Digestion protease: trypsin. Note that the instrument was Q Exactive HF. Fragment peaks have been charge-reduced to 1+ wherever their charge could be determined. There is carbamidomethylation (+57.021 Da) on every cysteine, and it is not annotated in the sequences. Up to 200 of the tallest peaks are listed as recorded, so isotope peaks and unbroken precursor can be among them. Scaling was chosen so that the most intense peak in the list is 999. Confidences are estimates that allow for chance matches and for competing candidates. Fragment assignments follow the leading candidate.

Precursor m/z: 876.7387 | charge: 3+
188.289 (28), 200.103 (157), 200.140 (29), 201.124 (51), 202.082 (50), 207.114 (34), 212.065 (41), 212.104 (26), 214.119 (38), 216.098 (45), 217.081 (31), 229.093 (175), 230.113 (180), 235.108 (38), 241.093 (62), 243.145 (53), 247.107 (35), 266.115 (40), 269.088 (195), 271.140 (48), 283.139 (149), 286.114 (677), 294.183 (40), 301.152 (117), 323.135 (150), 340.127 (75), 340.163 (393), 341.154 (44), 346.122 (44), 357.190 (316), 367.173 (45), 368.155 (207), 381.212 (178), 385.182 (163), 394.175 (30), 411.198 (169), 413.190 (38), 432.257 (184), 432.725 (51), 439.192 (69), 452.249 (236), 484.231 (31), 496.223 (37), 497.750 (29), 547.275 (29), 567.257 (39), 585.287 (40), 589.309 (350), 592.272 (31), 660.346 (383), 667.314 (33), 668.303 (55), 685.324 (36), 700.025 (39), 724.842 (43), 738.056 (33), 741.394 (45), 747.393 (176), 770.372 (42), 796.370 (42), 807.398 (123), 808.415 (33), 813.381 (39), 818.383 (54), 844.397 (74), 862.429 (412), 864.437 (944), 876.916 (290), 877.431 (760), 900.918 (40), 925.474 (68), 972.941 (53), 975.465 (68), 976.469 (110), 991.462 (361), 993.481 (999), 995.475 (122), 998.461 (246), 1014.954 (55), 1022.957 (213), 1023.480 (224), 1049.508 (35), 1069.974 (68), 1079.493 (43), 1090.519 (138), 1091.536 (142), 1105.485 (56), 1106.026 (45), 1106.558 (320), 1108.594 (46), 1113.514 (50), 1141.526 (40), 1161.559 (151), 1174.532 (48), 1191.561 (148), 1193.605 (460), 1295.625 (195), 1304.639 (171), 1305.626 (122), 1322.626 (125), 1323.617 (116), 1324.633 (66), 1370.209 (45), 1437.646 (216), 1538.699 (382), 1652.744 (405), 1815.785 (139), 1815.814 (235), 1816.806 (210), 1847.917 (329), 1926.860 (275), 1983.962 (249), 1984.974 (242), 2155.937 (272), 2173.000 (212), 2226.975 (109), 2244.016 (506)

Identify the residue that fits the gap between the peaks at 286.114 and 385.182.
The gap equals 99.068 and corresponds to valine (V), which has a residue mass of 99.068.

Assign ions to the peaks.
200.103: AQ internal
201.124: SI internal
207.114: SF-CO internal
212.065: b3-NH3
212.104: QT-H2O internal
214.119: GGV internal
216.098: NT internal
217.081: TD internal
229.093: b3
230.113: QT internal
235.108: SF internal
269.088: b4-NH3
271.140: GGGV internal
283.139: AQT-H2O internal
286.114: b4
294.183: y2
301.152: AQT internal
346.122: TDE internal
357.190: a5
367.173: b5-H2O
368.155: b5-NH3
381.212: y3
385.182: b5
413.190: GFAH internal
432.725: y8++
439.192: b6-NH3
452.249: y4
567.257: b7-NH3
589.309: y5
660.346: y6
667.314: b8-H2O
668.303: b8-NH3
685.324: b8
796.370: b9-NH3
807.398: y7
813.381: b9
818.383: y15-NH3++
864.437: y8
975.465: y9-H2O
976.469: y9-NH3
993.481: y9
1022.957: y18++
1106.558: y10
1113.514: y20-H2O++
1174.532: b12-NH3
1191.561: y22-H2O++
1193.605: y11
1304.639: y12-H2O
1305.626: y12-NH3
1322.626: y12
1437.646: y13
1538.699: y14
1652.744: y15
1815.814: y16
1816.806: y16 iso1
1926.860: y17-NH3
2155.937: y19-NH3
2173.000: y19
2226.975: y20-NH3
2244.016: y20

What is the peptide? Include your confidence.
1. NGGGVAQTQYNTDESIEGFAHASFK [0.99]

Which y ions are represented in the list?
y2, y3, y4, y5, y6, y7, y8, y9, y10, y11, y12, y13, y14, y15, y16, y18, y19 and y20.

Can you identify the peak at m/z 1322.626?
m/z: 1322.626 | Ion: y12 | Description: the last 12 residues (ESIEGFAHASFK), charge 1+

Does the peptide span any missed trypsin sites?
No, none.